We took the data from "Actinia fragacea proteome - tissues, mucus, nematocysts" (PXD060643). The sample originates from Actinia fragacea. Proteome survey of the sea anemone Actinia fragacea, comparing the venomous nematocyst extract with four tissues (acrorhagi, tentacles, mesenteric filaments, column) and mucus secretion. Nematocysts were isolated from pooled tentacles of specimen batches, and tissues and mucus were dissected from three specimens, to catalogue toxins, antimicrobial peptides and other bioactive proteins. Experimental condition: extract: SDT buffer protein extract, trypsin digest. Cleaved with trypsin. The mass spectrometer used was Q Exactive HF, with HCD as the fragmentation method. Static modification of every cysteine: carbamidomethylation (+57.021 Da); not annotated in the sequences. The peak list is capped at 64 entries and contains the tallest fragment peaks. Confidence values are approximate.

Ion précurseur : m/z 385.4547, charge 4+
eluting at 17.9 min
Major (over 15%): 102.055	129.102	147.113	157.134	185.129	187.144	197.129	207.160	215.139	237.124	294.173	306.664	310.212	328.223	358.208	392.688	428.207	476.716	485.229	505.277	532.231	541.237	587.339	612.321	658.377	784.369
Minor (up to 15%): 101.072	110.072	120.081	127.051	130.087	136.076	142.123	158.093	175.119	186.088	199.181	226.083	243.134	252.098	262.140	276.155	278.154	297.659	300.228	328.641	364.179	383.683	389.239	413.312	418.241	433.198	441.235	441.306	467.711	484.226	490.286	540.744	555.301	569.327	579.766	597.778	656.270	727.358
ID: LTIIENAGDGHRDK (prob. 99%)
Modifications: none | Calculated mass: 1537.7849 Da | Precursor error: +3.1 ppm | Bonds covered: 12 of 13 | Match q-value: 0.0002 | Protein match: Major antigen-like (LOC116302485, A0A6P8ILG1) | Position in protein: 1566-1579 | Precursor neutral mass: 1537.790 Da | Residues the ladder does not order: L1-T2
Ion assignments: 310.21: b3-18; 102.06: immonium E; 187.14: a2; 392.69: y7^2+; 215.14: b2; 306.66: y5^2+; 612.32: y5; 129.10: y1-18; 428.21: y8^2+; 197.13: b2-18; 147.11: y1; 476.72: y9-17^2+; 328.22: b3; 541.24: y10-17^2+; 485.23: y9^2+; 784.37: y7; 418.24: y3; 364.18: y6^2+; 130.09: y1-17; 158.09: NA-28 internal; 383.68: y7-18^2+; 300.23: a3; 555.30: y4; 110.07: immonium H; 243.13: IE internal; 441.31: b4; 278.15: y4^2+; 597.78: y11-17^2+; 540.74: y10-18^2+; 262.14: y2; 413.31: a4; 297.66: y5-18^2+; 186.09: NA internal